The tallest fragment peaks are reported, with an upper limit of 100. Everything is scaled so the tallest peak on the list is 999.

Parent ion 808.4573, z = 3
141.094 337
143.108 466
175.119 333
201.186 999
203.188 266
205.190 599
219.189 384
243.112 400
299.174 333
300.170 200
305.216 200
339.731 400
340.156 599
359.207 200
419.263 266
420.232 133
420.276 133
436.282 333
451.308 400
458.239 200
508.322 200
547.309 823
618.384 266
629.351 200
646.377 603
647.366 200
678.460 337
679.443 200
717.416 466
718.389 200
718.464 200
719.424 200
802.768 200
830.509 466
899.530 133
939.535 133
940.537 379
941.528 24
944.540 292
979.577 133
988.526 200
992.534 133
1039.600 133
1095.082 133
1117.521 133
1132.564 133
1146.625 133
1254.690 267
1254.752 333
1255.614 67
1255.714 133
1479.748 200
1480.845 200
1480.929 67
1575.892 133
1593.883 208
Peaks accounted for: 547.309 -> b2 | 646.377 -> b3 | 717.416 -> b4 | 830.509 -> b5 | 339.731 -> y3^2 | 940.537 -> y5 | 678.460 -> y3 | 175.119 -> y1 | 944.540 -> b6 | 1254.690 -> y8 | 419.263 -> b1 | 618.384 -> a3 | 1593.883 -> y11 | 629.351 -> b3-NH3 | 802.768 -> precursor-NH3^3 | 1039.600 -> y6
Peptide: (+304.21)-NQVALNPQNTVFDAK(+304.21)R (99%)
Explained intensity: 37%
Cleavages seen: 11 of 15
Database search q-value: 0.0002
Protein: Heat shock 70 kDa protein 1A (HSPA1A, P0DMV8)
Measured neutral mass: 2422.350 Da

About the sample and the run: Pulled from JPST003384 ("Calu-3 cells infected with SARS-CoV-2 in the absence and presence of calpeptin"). organism=Homo sapiens. Experimental condition: strain: Calu-3; material: cells. enzyme=trypsin. The measurements were made on TripleTOF 5600.